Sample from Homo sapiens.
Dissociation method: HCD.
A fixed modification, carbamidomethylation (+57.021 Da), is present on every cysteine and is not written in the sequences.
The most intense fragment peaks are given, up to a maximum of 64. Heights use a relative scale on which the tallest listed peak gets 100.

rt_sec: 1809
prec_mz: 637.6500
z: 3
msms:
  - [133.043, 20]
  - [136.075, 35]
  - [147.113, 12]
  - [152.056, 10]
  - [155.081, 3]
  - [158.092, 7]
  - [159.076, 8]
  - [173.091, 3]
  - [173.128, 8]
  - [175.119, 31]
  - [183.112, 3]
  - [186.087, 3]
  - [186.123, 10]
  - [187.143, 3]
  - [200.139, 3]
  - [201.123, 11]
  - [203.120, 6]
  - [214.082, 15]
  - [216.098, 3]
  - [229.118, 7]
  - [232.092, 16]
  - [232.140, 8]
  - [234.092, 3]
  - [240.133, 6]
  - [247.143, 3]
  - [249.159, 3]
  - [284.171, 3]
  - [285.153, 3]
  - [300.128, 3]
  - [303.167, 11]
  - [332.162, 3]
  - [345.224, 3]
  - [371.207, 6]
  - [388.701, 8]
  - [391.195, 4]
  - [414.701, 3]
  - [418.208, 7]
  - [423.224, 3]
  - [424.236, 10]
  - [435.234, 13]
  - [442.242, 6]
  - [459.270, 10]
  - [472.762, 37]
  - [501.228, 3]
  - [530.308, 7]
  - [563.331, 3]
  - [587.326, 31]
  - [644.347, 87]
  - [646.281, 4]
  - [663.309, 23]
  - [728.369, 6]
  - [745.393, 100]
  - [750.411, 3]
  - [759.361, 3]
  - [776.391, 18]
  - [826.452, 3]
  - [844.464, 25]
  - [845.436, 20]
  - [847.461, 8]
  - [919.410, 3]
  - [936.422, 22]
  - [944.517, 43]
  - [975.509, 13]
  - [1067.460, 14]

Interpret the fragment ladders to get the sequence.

In neutral form, the 3+ precursor at m/z 637.6500 has a mass of 1909.928 Da.

The y-ion series, read from the C-terminus, with a start of 19.018 (water plus a proton):
y1 175.119: +156.101 = R
y2 232.140: +57.021 = G
y3 345.224: +113.084 = L/I
y4 459.270: +114.046 = N
y5 530.308: +71.038 = A
y6 587.326: +57.018 = G
y7 644.347: +57.021 = G
y8 745.393: +101.046 = T
y9 844.464: +99.071 = V
y10 975.509: +131.045 = M
Last y ion to MH+: 935.43 = a gap, left open

b series read N-terminus first; origin at a proton (1.007):
b ion 391.195: +390.188 = a gap, left open
b ion 663.309: +272.114 = a gap, left open
b ion 776.391: +113.082 = L/I
b ion 936.422: +160.031 = C(+57.02)
b ion 1067.460: +131.038 = M

Combined: [390.188 Da][272.114 Da]LCMVTGGANLGR. These steps give only the mass of each gap. Leu and Ile weigh the same, so both are written L.

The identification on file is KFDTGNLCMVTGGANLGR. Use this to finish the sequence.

- KFD: calculated 390.190, observed 390.188
- TGN: calculated 272.112, observed 272.114
Its calculated mass is 1909.914 Da, and the precursor gives 1909.928.

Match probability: 90%
Labelled peaks: 133.043 Imm-C(cam) | 158.092 y1-NH3 | 159.076 TG internal | 173.128 VT-CO internal | 175.119 y1 | 183.112 VT-H2O internal | 186.087 AN internal | 201.123 VT internal | 216.098 TGG internal | 232.140 y2 | 285.153 GNL internal | 300.128 GGAN internal | 332.162 b6^2+ | 345.224 y3 | 388.701 b7^2+ | 391.195 b3 | 442.242 y4-NH3 | 459.270 y4 | 530.308 y5 | 587.326 y6 | 644.347 y7 | 646.281 b6-NH3 | 663.309 b6 | 728.369 y8-NH3 | 745.393 y8 | 759.361 b7-NH3 | 776.391 b7 | 826.452 y9-H2O | 844.464 y9 | 936.422 b8 | 975.509 y10 | 1067.460 b9